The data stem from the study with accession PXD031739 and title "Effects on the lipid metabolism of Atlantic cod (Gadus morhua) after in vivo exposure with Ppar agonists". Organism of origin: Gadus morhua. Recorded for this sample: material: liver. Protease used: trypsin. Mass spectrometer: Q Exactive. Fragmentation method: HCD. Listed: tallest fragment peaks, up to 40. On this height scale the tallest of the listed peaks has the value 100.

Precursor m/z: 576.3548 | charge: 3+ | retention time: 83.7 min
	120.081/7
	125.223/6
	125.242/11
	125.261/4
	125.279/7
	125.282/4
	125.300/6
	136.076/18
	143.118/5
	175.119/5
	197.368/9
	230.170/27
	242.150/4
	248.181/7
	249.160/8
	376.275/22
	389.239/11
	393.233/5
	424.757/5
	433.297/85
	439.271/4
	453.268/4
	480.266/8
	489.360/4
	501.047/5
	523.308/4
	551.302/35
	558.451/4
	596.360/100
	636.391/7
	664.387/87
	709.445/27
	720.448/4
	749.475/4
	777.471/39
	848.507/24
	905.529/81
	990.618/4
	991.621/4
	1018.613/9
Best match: (tmt)-YSALIAGIIYGK(tmt), 0.99
Formula: C77[13C]8H137N15[15N]2O20; Precursor mass error: -0.5 ppm; Bond coverage: 11 of 11; From protein: ATP synthase F(0) complex subunit e, mitochondrial (A0A8C5A6V5); Location: 16-27; Organism: Gadus morhua; Neutral mass: 1726.043 Da; Residues the ladder does not order: none
Peak annotations:
	120.081/7 "?"
	125.223/6 "?"
	125.242/11 "?"
	125.261/4 "?"
	125.279/7 "?"
	125.282/4 "?"
	125.300/6 "?"
	136.076/18 "imm(Y)"
	143.118/5 "?"
	175.119/5 "?"
	197.368/9 "?"
	230.170/27 "tag ion"
	242.150/4 "int IAG"
	248.181/7 "?"
	249.160/8 "?"
	376.275/22 "y1+"
	389.239/11 "?"
	393.233/5 "b1+"
	424.757/5 "?"
	433.297/85 "y2+"
	439.271/4 "?"
	453.268/4 "?"
	480.266/8 "b2+"
	489.360/4 "?"
	501.047/5 "?"
	523.308/4 "a3+"
	551.302/35 "b3+"
	558.451/4 "?"
	596.360/100 "y3+"
	636.391/7 "a4+"
	664.387/87 "b4+"
	709.445/27 "y4+"
	720.448/4 "?"
	749.475/4 "a5+"
	777.471/39 "b5+"
	848.507/24 "b6+"
	905.529/81 "b7+"
	990.618/4 "a8+"
	991.621/4 "a8+ isotope"
	1018.613/9 "b8+"